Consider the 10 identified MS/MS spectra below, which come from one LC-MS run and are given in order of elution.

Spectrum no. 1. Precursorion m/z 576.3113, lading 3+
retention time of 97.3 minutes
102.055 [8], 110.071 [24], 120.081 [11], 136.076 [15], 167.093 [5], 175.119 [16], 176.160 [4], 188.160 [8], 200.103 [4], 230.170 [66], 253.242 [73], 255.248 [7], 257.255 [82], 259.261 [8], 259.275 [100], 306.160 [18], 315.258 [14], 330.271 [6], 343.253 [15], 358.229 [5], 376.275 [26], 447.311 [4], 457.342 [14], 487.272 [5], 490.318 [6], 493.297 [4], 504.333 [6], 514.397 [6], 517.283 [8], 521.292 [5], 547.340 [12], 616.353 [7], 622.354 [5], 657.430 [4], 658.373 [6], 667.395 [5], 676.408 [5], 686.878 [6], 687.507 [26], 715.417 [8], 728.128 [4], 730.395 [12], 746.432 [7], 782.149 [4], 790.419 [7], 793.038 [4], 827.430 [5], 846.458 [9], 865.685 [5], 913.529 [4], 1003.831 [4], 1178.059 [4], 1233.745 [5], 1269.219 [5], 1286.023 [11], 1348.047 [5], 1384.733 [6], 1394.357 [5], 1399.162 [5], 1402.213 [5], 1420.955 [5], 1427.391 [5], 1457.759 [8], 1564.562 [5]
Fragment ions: 230.170: intact tag | 376.275: y1 | 136.076: Imm-Y | 730.395: b5 | 517.283: b3 | 616.353: b4 | 504.333: y3 | 827.430: y5 | 667.395: y4 | 447.311: y2
Assignment: (+229.16)-DTAVNAVC(+57.02)YGAK(+229.16)
Certainty: 0.90
Next best: none found
Calculated monoisotopic mass: 1725.9126 Da
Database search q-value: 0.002
Protein's organism: Mytilus galloprovincialis

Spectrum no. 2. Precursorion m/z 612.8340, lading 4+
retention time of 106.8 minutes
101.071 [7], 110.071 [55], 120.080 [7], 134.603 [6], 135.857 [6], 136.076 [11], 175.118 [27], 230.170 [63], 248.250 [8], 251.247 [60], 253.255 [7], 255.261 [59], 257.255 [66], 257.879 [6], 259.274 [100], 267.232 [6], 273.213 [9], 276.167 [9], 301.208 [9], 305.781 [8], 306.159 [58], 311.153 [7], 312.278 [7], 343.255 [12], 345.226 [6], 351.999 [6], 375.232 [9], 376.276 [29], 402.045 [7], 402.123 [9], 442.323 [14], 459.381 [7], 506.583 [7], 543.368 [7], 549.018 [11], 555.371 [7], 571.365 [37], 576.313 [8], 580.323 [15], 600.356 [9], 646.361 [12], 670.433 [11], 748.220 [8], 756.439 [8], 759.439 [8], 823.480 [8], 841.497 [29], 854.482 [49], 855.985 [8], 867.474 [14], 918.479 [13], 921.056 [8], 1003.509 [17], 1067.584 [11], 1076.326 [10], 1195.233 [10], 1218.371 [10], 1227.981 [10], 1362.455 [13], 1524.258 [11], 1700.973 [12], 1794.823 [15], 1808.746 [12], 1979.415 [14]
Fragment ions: 230.170: intact tag | 110.071: Imm-H | 571.365: b3 | 841.497: b6 | 175.118: y1 | 867.474: y7 | 442.323: b2 | 343.255: b1 | 670.433: b4 | 375.232: y3 | 276.167: y2 | 823.480: b6-H2O | 543.368: a3 | 101.071: Imm-Q
Assignment: (+229.16)-IVEVNGVNIGNENHQQVVTR
Certainty: 0.90
Next best: none found
Calculated monoisotopic mass: 2447.3084 Da
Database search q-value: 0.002
Protein's organism: Mytilus galloprovincialis

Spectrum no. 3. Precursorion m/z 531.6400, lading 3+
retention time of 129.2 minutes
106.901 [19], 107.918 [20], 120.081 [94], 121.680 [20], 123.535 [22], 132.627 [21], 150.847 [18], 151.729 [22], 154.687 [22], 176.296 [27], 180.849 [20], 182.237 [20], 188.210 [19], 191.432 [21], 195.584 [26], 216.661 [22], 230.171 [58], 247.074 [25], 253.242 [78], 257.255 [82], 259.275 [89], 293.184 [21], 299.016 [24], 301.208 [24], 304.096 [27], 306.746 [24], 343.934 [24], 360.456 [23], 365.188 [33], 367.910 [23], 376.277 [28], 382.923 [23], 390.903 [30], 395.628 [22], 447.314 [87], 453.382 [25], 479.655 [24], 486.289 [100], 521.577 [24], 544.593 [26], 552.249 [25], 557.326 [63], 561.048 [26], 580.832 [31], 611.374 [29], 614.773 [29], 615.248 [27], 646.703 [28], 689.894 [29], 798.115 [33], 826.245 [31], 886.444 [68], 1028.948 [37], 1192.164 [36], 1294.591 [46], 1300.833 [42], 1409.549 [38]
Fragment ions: 486.289: b3 | 120.081: Imm-F | 447.314: y2 | 886.444: b7 | 557.326: b4 | 230.171: intact tag | 376.277: y1 | 301.208: b1
Assignment: (+229.16)-AGQAVDDFIAK(+229.16)
Certainty: 0.99
Next best: none found
Calculated monoisotopic mass: 1591.8976 Da
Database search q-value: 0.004
Protein's organism: Mytilus galloprovincialis

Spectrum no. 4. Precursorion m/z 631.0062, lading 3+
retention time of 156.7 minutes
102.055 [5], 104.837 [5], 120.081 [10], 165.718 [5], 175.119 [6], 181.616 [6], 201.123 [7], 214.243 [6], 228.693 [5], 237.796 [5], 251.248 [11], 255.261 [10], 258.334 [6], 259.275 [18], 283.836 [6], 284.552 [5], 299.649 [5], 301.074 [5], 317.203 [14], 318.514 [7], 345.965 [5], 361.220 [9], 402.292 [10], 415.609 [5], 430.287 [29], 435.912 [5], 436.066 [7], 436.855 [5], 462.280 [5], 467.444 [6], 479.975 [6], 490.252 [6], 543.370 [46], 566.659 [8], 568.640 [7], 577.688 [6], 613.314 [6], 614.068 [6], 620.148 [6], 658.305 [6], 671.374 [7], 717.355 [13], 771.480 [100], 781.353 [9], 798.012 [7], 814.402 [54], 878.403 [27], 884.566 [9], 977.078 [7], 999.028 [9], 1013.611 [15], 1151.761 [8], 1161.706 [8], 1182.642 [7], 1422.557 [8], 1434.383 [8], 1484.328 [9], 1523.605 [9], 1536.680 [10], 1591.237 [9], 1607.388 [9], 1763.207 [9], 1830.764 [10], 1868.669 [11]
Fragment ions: 771.480: b5 | 814.402: y8-CH4SO | 543.370: b3 | 430.287: b2 | 878.403: y8 | 1013.611: b7 | 317.203: b1 | 717.355: y7-CH4SO | 402.292: a2 | 361.220: y3 | 884.566: b6 | 781.353: y7 | 175.119: y1 | 102.055: Imm-E
Assignment: (+229.16)-SILIDLEPGTM(+15.99)DSVR
Certainty: 0.99
Next best: none found
Calculated monoisotopic mass: 1889.9971 Da
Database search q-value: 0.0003
Protein's organism: Mytilus galloprovincialis

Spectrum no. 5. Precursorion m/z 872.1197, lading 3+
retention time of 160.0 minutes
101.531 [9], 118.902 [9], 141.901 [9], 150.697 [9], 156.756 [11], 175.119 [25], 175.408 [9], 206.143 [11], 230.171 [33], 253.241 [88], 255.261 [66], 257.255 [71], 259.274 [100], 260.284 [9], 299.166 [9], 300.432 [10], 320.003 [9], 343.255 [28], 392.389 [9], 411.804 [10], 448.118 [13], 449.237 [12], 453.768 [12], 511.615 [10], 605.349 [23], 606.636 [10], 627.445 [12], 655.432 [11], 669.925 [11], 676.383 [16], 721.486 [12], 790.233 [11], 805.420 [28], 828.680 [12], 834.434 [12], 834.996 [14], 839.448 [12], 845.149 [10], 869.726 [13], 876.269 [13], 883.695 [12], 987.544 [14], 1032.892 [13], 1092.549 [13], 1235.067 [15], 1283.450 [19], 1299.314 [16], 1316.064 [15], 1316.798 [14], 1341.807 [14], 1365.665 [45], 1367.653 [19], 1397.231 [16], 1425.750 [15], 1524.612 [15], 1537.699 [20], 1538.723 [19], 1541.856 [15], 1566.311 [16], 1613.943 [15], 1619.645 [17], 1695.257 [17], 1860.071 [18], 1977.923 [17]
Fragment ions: 1365.665: y13 | 230.171: intact tag | 343.255: b1 | 805.420: y7 | 175.119: y1 | 605.349: b3 | 1537.699: y15 | 676.383: y6 | 839.448: b12-NH3++
Assignment: (+229.16)-LFDK(+229.16)DGDGSISTDELGTVMR
Certainty: 0.90
Next best: none found
Calculated monoisotopic mass: 2613.3362 Da
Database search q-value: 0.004
Protein's organism: Mytilus galloprovincialis

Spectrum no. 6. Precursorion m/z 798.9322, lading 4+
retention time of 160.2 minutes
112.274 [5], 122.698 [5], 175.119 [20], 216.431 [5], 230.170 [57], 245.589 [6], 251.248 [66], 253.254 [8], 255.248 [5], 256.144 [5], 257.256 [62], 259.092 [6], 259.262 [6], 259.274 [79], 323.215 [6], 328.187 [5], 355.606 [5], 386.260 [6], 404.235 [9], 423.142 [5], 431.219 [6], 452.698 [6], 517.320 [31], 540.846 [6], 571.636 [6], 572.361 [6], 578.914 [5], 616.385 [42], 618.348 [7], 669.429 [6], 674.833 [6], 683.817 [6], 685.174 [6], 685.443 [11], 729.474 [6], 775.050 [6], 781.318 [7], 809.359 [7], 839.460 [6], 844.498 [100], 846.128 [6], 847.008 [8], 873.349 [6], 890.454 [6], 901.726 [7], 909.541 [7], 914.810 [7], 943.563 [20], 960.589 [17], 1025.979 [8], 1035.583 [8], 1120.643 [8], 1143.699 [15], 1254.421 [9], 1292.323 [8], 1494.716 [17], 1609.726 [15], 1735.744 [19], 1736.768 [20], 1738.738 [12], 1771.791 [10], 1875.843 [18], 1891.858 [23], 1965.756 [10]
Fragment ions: 844.498: b6 | 230.170: intact tag | 616.385: b4 | 517.320: b3 | 943.563: b7 | 175.119: y1 | 1875.843: y13-NH3 | 1494.716: y10 | 685.443: internal-LDVK(+229.16) | 404.235: b2 | 618.348: internal-MK(+229.16)E | 729.474: b5 | 572.361: internal-DVK(+229.16) | 328.187: internal-VLD
Assignment: (+229.16)-SSIVLDVK(+229.16)PWDDETDMK(+229.16)ELER
Certainty: 0.90
Next best: none found
Calculated monoisotopic mass: 3191.6993 Da
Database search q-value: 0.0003
Protein's organism: Mytilus galloprovincialis

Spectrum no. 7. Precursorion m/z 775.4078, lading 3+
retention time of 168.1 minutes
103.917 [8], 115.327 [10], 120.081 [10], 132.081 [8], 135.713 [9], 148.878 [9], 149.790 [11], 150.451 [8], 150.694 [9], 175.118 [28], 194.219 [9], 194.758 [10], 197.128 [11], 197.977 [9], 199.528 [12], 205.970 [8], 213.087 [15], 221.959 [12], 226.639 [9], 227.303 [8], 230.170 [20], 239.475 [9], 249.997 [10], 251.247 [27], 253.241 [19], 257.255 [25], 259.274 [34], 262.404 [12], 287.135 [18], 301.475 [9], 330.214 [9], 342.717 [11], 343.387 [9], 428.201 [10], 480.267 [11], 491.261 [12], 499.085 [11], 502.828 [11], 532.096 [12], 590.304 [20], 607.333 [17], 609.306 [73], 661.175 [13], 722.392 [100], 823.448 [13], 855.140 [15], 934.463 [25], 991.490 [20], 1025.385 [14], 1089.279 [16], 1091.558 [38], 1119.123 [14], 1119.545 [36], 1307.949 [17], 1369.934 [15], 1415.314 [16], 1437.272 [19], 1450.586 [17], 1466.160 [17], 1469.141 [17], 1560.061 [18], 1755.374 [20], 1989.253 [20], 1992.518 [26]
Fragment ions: 722.392: b4 | 609.306: b3 | 1091.558: a8 | 1119.545: b8 | 175.118: y1 | 934.463: b6 | 230.170: intact tag | 590.304: y4-NH3 | 991.490: b7 | 607.333: y4 | 480.267: b2 | 120.081: Imm-F
Assignment: (+229.16)-SYELPDGQVITIGDERFR
Certainty: 0.90
Next best: none found
Calculated monoisotopic mass: 2323.2011 Da
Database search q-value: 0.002
Protein's organism: Mytilus galloprovincialis

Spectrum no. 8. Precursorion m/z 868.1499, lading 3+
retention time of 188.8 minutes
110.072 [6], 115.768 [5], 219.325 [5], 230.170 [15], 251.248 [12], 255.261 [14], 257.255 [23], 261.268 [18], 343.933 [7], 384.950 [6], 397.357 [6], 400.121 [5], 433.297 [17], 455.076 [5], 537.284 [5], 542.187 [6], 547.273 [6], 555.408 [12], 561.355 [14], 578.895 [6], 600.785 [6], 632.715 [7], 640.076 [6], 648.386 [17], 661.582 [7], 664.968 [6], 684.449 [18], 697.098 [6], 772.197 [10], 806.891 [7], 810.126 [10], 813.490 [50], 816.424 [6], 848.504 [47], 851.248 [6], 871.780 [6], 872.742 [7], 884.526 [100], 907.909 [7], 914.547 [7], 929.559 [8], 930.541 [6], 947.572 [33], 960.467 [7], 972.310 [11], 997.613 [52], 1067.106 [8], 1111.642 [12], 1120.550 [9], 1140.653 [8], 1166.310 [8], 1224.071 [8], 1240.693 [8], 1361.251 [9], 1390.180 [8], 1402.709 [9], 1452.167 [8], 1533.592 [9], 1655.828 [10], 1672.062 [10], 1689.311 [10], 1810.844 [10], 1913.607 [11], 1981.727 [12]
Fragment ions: 884.526: b6 | 997.613: b7 | 813.490: b5 | 848.504: y6 | 947.572: y7 | 684.449: b4 | 648.386: y4 | 433.297: y2 | 230.170: intact tag | 561.355: y3 | 555.408: b3 | 929.559: y7-H2O | 1240.693: b9 | 930.541: y7-NH3
Assignment: (+229.16)-LLVEEAINEDNSVVSLSQGK(+229.16)
Certainty: 0.99
Next best: none found
Calculated monoisotopic mass: 2601.4267 Da
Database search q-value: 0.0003
Protein's organism: Mytilus galloprovincialis

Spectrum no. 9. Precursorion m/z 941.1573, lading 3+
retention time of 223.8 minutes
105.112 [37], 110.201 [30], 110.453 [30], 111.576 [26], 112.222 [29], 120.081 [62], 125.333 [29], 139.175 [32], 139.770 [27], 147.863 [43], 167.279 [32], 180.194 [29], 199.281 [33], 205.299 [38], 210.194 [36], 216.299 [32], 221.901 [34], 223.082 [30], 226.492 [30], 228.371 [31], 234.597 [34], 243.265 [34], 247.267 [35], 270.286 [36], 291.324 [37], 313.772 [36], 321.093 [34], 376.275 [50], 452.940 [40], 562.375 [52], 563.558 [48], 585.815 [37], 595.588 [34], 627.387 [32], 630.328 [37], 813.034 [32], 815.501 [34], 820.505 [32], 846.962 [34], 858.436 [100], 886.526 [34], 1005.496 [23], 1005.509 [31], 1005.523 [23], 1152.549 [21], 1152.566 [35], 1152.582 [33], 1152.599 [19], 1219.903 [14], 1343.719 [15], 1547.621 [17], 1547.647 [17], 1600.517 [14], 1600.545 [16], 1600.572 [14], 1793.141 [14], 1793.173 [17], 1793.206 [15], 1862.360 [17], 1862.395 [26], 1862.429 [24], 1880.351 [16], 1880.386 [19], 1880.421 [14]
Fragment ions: 858.436: b6 | 120.081: Imm-F | 562.375: y3 | 376.275: y1 | 630.328: b4 | 1152.582: b8 | 1005.509: b7
Assignment: (+229.16)-GVEDLDFFIGDEALSATSYSVK(+229.16)
Certainty: 0.90
Next best: none found
Calculated monoisotopic mass: 2820.4475 Da
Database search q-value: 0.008
Protein's organism: Mytilus galloprovincialis

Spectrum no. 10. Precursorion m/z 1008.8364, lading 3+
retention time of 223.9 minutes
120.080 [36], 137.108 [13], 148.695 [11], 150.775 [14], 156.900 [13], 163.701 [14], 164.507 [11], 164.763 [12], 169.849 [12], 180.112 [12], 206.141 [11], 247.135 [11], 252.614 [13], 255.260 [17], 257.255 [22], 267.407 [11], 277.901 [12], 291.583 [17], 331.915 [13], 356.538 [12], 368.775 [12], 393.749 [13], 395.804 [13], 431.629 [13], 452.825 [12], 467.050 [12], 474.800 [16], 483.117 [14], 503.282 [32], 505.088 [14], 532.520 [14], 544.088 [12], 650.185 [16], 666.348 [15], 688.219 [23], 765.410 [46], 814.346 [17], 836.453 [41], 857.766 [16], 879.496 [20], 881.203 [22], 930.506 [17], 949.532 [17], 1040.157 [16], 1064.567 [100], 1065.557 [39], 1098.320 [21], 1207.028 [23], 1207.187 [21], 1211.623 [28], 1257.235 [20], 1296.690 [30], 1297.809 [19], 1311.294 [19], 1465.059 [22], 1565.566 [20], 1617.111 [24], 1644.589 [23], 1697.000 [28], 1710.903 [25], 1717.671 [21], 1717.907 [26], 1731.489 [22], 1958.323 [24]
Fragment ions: 1064.567: b7 | 765.410: b4 | 836.453: b5 | 120.080: Imm-F | 503.282: b2 | 1296.690: y11 | 1211.623: b8 | 879.496: y6 | 949.532: b6 | 666.348: b3
Assignment: (+229.16)-LC(+57.02)YVALDFEQEMSTAASSSSLEK(+229.16)
Certainty: 0.90
Next best: none found
Calculated monoisotopic mass: 3023.4873 Da
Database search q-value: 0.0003

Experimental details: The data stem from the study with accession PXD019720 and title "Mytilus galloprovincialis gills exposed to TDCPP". In terms of species, the sample is from Mytilus galloprovincialis. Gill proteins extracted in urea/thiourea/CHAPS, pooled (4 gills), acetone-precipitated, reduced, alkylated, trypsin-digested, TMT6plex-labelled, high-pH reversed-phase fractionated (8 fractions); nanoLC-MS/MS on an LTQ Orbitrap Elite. Conditions of this sample: run type: fraction series; material: gills; mixed conditions: control, solvent control (acetone) and TDCPP 10 µg/L at 7 and 28 days; extract: high pH reversed-phase peptide fraction; fraction: fraction 4. Enzymatic digestion was performed using trypsin. Recorded on LTQ Orbitrap Elite.